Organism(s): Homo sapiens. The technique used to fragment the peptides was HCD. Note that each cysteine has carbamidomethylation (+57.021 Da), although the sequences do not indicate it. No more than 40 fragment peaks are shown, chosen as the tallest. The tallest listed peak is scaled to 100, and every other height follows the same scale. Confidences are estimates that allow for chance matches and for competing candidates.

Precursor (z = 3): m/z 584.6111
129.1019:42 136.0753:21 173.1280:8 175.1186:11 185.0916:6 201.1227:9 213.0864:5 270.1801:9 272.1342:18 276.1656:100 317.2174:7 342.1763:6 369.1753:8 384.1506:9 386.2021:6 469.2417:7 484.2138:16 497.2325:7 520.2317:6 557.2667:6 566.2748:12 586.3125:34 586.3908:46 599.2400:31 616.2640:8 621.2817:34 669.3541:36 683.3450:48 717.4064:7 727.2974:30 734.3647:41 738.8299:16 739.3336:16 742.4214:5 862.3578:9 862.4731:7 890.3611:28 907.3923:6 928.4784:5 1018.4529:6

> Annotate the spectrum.
- 175.1186: y1
- 276.1656: y2
- 520.2317: y4
- 621.2817: y5
- 734.3647: y6
- 272.1342: b2
- 484.2138: b4
- 599.2400: b5
- 727.2974: b6
- 890.3611: b7
- 1018.4529: b8
- 566.2748: b9++
- 738.8299: b12++
- 557.2667: b9-H2O++
- 185.0916: int DP-CO
- 213.0864: int DP
- 136.0753: imm(Y)
- 739.3336: b12++ 13C

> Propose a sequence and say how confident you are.
RDPDDQYKLTEDTR (0.99)

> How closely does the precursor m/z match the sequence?
The error is -0.4 ppm relative to the theoretical m/z of 584.6113.

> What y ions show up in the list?
y1, y2, y4, y5 and y6.

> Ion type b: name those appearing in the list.
b2, b4, b5, b6, b7, b8, b9 and b12.